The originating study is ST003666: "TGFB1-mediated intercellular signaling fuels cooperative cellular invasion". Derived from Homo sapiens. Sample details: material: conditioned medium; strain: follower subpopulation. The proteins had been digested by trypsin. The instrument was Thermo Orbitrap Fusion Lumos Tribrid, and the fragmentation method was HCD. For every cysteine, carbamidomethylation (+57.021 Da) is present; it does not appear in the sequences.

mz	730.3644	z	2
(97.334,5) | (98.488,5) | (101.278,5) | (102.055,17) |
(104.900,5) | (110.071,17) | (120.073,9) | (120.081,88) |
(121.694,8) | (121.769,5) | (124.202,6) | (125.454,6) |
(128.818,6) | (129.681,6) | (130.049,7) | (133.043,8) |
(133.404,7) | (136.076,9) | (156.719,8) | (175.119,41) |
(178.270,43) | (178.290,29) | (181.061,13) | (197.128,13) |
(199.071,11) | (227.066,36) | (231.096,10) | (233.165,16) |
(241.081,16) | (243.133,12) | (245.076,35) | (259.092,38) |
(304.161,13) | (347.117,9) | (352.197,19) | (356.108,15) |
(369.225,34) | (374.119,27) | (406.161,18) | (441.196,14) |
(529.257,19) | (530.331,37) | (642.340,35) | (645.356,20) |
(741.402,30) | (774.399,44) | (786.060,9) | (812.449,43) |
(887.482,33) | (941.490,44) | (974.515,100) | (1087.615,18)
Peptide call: EEFLEAVLCPPR
Confidence: 99%
PTMs: only the fixed ones | Calculated monoisotopic mass: 1458.7177 Da | Mass error: -2.4 ppm | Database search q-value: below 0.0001 | From protein: Chloride intracellular channel protein 1 (CLIC1, O00299) | Residues: 81-92 | Protein's organism: Homo sapiens | Observed mass: 1458.714 Da
Fragment matches:
(97.334,5) (?) | (98.488,5) (?) | (101.278,5) (?) | (102.055,17) (a1) |
(104.900,5) (?) | (110.071,17) (?) | (120.073,9) (?) | (120.081,88) (imm. F) |
(121.694,8) (?) | (121.769,5) (?) | (124.202,6) (?) | (125.454,6) (?) |
(128.818,6) (?) | (129.681,6) (?) | (130.049,7) (?) | (133.043,8) (imm. C(cam)) |
(133.404,7) (?) | (136.076,9) (?) | (156.719,8) (?) | (175.119,41) (y1) |
(178.270,43) (?) | (178.290,29) (?) | (181.061,13) (?) | (197.128,13) (?) |
(199.071,11) (?) | (227.066,36) (?) | (231.096,10) (a2) | (233.165,16) (?) |
(241.081,16) (b2-18) | (243.133,12) (int LE) | (245.076,35) (?) | (259.092,38) (b2) |
(304.161,13) (?) | (347.117,9) (?) | (352.197,19) (y3-17) | (356.108,15) (?) |
(369.225,34) (y3) | (374.119,27) (?) | (406.161,18) (b3) | (441.196,14) (?) |
(529.257,19) (y4) | (530.331,37) (?) | (642.340,35) (y5) | (645.356,20) (?) |
(741.402,30) (y6) | (774.399,44) (?) | (786.060,9) (?) | (812.449,43) (y7) |
(887.482,33) (?) | (941.490,44) (y8) | (974.515,100) (?) | (1087.615,18) (?)